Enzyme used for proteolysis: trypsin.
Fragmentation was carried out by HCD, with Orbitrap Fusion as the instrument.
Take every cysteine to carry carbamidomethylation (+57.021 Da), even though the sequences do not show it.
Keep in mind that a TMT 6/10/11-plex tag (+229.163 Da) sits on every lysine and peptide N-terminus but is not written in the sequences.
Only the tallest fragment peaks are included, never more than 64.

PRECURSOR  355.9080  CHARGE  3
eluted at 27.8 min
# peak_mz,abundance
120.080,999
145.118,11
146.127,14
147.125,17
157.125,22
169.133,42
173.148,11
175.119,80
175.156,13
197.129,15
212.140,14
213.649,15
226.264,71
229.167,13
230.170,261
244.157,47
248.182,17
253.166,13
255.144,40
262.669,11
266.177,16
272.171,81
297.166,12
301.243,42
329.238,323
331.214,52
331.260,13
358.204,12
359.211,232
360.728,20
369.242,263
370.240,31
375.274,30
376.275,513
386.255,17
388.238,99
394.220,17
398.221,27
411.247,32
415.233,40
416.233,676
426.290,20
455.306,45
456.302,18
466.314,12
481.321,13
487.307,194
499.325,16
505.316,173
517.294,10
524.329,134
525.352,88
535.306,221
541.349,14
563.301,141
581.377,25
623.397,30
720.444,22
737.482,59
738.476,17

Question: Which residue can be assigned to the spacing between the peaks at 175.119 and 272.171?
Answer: Peak-to-peak difference 97.052; matches proline (P), residue mass 97.053.

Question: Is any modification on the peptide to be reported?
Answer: Modifications to report: none.

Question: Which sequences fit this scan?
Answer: VPVIRPR
Estimated confidence: 99%

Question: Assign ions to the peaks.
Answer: 175.119 y1, 230.170 tag ion, 255.144 y2-NH3, 262.669 y4-NH3(2+), 272.171 y2, 301.243 a1, 329.238 b1, 360.728 y6-NH3(2+), 369.242 y6(2+), 411.247 y3-NH3, 426.290 b2, 466.314 internal PVIR, 524.329 y4-NH3, 623.397 y5-NH3, 720.444 y6-NH3, 737.482 y6

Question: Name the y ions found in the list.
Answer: y1, y2 and y6.

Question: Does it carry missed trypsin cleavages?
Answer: Count: 0.

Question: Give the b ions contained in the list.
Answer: b1 and b2.